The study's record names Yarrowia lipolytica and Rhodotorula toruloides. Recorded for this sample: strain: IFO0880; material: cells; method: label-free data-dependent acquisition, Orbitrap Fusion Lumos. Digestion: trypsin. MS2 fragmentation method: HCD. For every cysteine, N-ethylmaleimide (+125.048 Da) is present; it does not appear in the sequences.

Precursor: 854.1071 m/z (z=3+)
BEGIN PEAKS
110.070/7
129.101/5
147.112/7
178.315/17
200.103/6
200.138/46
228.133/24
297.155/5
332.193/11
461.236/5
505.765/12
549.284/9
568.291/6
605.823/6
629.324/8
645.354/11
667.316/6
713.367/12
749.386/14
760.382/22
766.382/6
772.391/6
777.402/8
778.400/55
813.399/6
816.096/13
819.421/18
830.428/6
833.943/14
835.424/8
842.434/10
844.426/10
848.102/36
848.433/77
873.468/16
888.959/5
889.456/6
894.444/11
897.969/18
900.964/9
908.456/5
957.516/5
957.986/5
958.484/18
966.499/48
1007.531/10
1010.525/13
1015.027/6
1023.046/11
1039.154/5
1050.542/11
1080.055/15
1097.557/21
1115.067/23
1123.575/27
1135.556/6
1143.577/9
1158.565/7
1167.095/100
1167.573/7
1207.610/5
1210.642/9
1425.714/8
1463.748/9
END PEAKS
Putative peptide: NLSSNLHQIQSQLSHIDLAEGQK - firm, 99%
Modifications: none
Molecular formula: C108H178N34O38
Theoretical neutral mass: 2559.3041 Da
Error: -1.8 ppm
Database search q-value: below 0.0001
Cleavage: one end was not made by the enzyme
Order not fixed by the main ion series: S11-Q12
Ion assignments: [(110.070, "immonium H"), (129.101, "y(1)-H2O"), (147.112, "y(1)"), (200.138, "a(2)"), (228.133, "b(2)"), (297.155, "b(3)-H2O"), (332.193, "y(3)"), (461.236, "y(4)"), (505.765, "y(9)(2+)"), (549.284, "y(10)(2+)"), (568.291, "b(10)(2+)"), (605.823, "y(11)(2+)"), (629.324, "b(6)"), (645.354, "y(6)"), (713.367, "y(13)(2+)"), (749.386, "y(20)(3+)"), (760.382, "y(7)"), (766.382, "b(7)"), (777.402, "y(14)(2+)"), (778.400, "y(21)(3+)"), (816.096, "y(22)(3+)"), (833.943, "y(15)(2+)"), (835.424, "b(15)-H2O(2+)"), (844.426, "b(15)(2+)"), (848.102, "prec-H2O(3+)"), (848.433, "prec-NH3(3+)"), (873.468, "y(8)"), (888.959, "y(16)-H2O(2+)"), (889.456, "y(16)-NH3(2+)"), (894.444, "b(8)"), (897.969, "y(16)(2+)"), (900.964, "b(16)(2+)"), (957.986, "y(17)-NH3(2+)"), (958.484, "b(17)(2+)"), (966.499, "y(17)(2+)"), (1007.531, "b(9)"), (1010.525, "y(9)"), (1015.027, "b(18)(2+)"), (1023.046, "y(18)(2+)"), (1050.542, "b(19)(2+)"), (1080.055, "y(19)(2+)"), (1097.557, "y(10)"), (1115.067, "b(20)(2+)"), (1123.575, "y(20)(2+)"), (1143.577, "b(21)(2+)"), (1167.095, "y(21)(2+)"), (1207.610, "b(22)(2+)"), (1210.642, "y(11)"), (1425.714, "y(13)"), (1463.748, "b(13)")]